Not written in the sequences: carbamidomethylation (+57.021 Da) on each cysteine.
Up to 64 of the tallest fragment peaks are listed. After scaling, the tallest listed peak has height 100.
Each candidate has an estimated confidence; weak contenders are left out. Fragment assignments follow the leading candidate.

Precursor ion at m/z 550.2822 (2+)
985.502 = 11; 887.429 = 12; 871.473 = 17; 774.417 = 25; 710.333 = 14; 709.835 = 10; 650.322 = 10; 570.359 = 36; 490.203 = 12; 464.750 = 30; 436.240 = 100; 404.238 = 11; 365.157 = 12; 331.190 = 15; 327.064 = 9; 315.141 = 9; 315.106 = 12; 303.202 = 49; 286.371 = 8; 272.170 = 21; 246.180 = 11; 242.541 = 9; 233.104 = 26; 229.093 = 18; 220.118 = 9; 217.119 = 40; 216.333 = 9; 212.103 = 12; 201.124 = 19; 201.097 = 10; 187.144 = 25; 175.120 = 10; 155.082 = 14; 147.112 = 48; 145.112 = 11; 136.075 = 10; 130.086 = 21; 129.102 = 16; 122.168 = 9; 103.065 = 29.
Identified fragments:
y1 +K 147.112
y2 +V 246.180
y3 +G 303.202
y6 +GPI 570.359
y8 +GM[+15.9949] 774.417
y9 +P 871.473
y9++ 436.240
y10++ +G 464.750
y11 +G 985.502
b4 229.093
y1-H2O 129.102
y1-NH3 130.086
y9-CH4SO++ 404.238
b6-H2O 365.157
a4 201.097
internal GP 155.082
internal GGP 212.103
Candidates: {"GGGGPGM[+15.9949]GPIGVK": 0.99}
Mods: oxidation on M7
Calculated monoisotopic mass: 1098.5492 Da
Share of listed intensity explained: 57%
Backbone bonds with an ion: 8 of 12
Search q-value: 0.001
Neutral mass: 1098.550 Da
Termini: one end was not made by the enzyme
Residues the ladder does not order: G6-M7, G8-I10

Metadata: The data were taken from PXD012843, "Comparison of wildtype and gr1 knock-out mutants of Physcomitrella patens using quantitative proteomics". This one is from Physcomitrium patens. Conditions of this sample: material: protonema; treatment: high light; time: 1 h; mixed genotypes: wild type background (plastid roGFP2 sensor line) and gr1 knockout. Proteins were subjected to digestion with trypsin. Fragment spectra were generated by HCD and measured on Q Exactive.